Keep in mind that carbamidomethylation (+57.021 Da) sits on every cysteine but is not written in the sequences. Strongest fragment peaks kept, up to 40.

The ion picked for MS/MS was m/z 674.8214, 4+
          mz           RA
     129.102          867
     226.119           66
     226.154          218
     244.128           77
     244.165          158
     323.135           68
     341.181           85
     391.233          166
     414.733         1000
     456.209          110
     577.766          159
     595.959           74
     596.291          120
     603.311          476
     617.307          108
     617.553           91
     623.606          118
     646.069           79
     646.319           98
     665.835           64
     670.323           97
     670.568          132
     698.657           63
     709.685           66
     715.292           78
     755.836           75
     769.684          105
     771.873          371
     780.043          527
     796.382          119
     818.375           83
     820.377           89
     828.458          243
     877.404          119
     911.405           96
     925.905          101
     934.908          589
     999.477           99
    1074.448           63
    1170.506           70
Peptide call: DDKPDKPDDKPDDSGKDPKPDFPK
Estimated confidence: 0.99
Runners-up: none
Chemical formula: C116H178N30O44; Mass error: -1.8 ppm; Matched intensity: 89%; Protein: Uncharacterized protein C5orf46 (C5orf46, Q6UWT4); Position in protein: 24-47; Organism: Homo sapiens; Order taken from the database: D5-K6, D9-K10, P11-D12, D13-D17, P18-K19, P20-D21, P23-K24
Peak assignments: 244.165 is y2, 391.233 is y3, 603.311 is y5, 828.458 is y7, 414.733 is y7++, 665.835 is y12++, 771.873 is y14++, 595.959 is y16+++, 999.477 is y18++, 780.043 is y21+++, 617.307 is y22++++, 646.069 is y23++++, 456.209 is b4, 796.382 is b7, 911.405 is b8, 577.766 is b10++, 934.908 is b17++, 623.606 is b17+++, 698.657 is b19+++, 818.375 is b22+++, 129.102 is y1-H2O, 226.154 is y2-H2O, 925.905 is b17-H2O++, 670.323 is precursor-H2O++++, 670.568 is precursor-NH3++++, 244.128 is DK internal, 341.181 is DKP internal, 596.291 is y16+++ isotope, 617.553 is y22++++ isotope, 646.319 is y23++++ isotope

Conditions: The sample derives from Homo sapiens. Note that fragmentation was by HCD.